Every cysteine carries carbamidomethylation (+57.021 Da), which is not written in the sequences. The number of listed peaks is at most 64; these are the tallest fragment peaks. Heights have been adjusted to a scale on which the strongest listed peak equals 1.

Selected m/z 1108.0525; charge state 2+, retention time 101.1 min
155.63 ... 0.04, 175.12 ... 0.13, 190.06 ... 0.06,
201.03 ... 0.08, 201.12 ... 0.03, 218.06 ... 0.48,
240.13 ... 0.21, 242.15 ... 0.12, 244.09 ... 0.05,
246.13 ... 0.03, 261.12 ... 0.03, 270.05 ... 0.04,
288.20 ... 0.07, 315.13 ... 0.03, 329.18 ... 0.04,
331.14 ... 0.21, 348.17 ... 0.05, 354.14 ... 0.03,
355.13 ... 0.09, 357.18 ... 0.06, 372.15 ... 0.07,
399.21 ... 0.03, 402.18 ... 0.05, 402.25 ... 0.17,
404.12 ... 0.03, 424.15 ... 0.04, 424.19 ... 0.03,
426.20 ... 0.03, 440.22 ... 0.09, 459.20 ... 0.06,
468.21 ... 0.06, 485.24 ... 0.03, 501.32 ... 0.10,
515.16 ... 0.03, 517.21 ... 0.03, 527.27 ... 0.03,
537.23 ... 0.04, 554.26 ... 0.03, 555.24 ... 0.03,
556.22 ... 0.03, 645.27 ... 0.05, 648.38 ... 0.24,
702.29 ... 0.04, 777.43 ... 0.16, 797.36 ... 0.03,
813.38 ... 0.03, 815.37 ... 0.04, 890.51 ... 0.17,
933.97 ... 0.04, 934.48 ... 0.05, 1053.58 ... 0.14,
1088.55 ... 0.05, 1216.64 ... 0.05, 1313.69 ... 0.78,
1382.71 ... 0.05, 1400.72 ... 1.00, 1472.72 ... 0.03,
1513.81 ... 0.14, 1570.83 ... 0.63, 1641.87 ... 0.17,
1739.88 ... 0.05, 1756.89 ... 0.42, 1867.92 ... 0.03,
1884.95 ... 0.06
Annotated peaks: 175.12: y1, 190.06: a2, 201.12: internal IS, 218.06: b2, 242.15: internal LQ, 244.09: internal QD, 288.20: y2, 315.13: internal QDA, 329.18: internal AGIS, 331.14: b3, 357.18: internal LQD, 372.15: internal QDAG, 402.18: internal CLQ, 402.25: y3, 424.19: internal PYY, 459.20: b4, 501.32: y4, 517.21: internal CLQD, 556.22: b5-H2O, 645.27: b6, 648.38: y5, 702.29: b7, 777.43: y6, 797.36: b8-H2O, 813.38: internal PYYLEF, 815.37: b8, 890.51: y7, 933.97: y16-H2O++, 934.48: y16-H2O++ M+1, 1053.58: y8, 1216.64: y9, 1313.69: y10, 1382.71: y11-H2O, 1400.72: y11, 1513.81: y12, 1570.83: y13, 1641.87: y14, 1739.88: y15-NH3, 1756.89: y15, 1867.92: y16-NH3, 1884.95: y16
First choice: GCLQDAGISPYYLEFVNIR
ID confidence: 0.99
PTMs: only the fixed ones; Molecular formula: C100H151N25O30S; Precursor error: +5.6 ppm; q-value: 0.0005; Protein's organism: Methanococcus maripaludis

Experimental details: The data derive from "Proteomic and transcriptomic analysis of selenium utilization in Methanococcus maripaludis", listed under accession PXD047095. Species: Methanococcus maripaludis. Conditions of this sample: strain: JJ (DSM 2067); genome: CP026606; material: cells; medium: McSe medium. For digestion, trypsin was used. Spectra were acquired by HCD fragmentation; the instrument was Q Exactive.